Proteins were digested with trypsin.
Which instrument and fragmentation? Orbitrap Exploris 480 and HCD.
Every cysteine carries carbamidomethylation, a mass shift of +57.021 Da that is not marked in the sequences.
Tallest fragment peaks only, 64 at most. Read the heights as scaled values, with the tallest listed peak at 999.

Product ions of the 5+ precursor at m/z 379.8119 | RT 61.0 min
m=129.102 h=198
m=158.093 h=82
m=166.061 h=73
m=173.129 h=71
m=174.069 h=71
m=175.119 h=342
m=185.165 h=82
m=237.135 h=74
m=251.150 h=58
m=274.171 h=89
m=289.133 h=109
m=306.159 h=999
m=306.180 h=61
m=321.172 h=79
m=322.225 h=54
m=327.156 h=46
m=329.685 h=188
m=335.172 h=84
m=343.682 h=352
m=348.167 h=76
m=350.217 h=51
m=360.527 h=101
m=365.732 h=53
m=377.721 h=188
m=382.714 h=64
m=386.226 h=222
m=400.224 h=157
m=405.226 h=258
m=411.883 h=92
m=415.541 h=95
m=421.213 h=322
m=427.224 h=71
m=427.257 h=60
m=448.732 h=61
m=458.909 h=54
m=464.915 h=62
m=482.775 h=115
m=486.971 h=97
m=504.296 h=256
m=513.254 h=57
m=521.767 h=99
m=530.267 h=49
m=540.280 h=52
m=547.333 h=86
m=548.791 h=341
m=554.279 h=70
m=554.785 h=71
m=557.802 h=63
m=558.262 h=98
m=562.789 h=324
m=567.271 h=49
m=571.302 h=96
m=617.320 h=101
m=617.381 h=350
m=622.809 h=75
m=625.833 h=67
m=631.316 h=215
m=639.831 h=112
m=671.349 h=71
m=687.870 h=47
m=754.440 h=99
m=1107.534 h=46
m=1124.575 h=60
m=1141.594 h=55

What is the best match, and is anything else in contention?
KNERSALNEVHLVVMR (almost certain, 99%)

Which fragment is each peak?
306.16 = y2 | 343.68 = b6^2 | 617.38 = y5 | 175.12 = y1 | 562.79 = b10-17^2 | 405.23 = y3 | 504.30 = y4 | 631.32 = b11-17^2 | 377.72 = y6^2 | 400.22 = b7^2 | 482.78 = y8-18^2 | 639.83 = b11^2 | 289.13 = y2-17 | 754.44 = y6 | 521.77 = b9^2 | 571.30 = b10^2 | 335.17 = b6-17^2 | 158.09 = y1-17 | 237.14 = internal-VH | 448.73 = b8-17^2 | 427.26 = y7^2 | 1124.58 = b10-17 | 251.15 = internal-HL | 513.25 = b9-17^2 | 1141.59 = b10 | 350.22 = internal-VHL

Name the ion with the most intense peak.
The signal at m/z 306.159 is annotated y2: the last 2 residues (MR), charge 1+.